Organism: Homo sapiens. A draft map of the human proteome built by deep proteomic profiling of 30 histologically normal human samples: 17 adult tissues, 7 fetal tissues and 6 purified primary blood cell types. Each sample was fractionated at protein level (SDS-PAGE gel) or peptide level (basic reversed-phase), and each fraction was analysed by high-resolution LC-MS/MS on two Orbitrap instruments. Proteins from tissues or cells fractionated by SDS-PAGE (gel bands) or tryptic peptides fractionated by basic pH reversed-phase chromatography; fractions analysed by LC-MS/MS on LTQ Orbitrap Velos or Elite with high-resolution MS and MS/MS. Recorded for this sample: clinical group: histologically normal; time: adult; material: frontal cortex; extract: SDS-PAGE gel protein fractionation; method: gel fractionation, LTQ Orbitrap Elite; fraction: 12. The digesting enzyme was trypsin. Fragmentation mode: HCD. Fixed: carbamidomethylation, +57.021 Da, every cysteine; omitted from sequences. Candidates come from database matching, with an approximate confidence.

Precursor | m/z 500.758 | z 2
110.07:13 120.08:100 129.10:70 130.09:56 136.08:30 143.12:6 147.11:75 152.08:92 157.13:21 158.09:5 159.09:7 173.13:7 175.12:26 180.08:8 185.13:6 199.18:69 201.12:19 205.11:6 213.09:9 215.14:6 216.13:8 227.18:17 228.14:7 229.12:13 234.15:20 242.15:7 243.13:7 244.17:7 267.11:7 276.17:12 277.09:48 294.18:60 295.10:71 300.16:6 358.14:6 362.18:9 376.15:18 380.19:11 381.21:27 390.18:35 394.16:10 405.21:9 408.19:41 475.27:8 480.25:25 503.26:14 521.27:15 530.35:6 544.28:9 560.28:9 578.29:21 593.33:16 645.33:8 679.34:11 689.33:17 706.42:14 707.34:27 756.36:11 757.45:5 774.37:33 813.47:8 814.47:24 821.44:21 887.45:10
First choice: [+42.0106]-HDIIGEFK (confidence 0.99)
Elemental formula: C46H69N11O14 | Calculated mass: 999.5025 Da | Matched intensity: 73% | From protein: Synaptotagmin-1 (SYT1, P21579) | Taxon: Homo sapiens
Matched peaks: y(1) = 147.11, y(2) = 294.18, y(4) = 480.25, y(5) = 593.33, y(6) = 706.42, y(7) = 821.44, b(1) = 180.08, b(2) = 295.10, b(3) = 408.19, b(4) = 521.27, b(5) = 578.29, b(6) = 707.34, y(1)-H2O = 129.10, y(1)-NH3 = 130.09, y(2)-H2O = 276.17, y(3)-H2O = 405.21, b(2)-H2O = 277.09, b(3)-H2O = 390.18, b(4)-H2O = 503.26, b(5)-H2O = 560.28, b(6)-H2O = 689.33, a(1) = 152.08, a(2) = 267.11, a(3) = 380.19, a(6) = 679.34, internal II-CO = 199.18, internal DI-CO = 201.12, internal II = 227.18, internal DI = 229.12, internal IGE = 300.16, imm. H = 110.07, imm. F = 120.08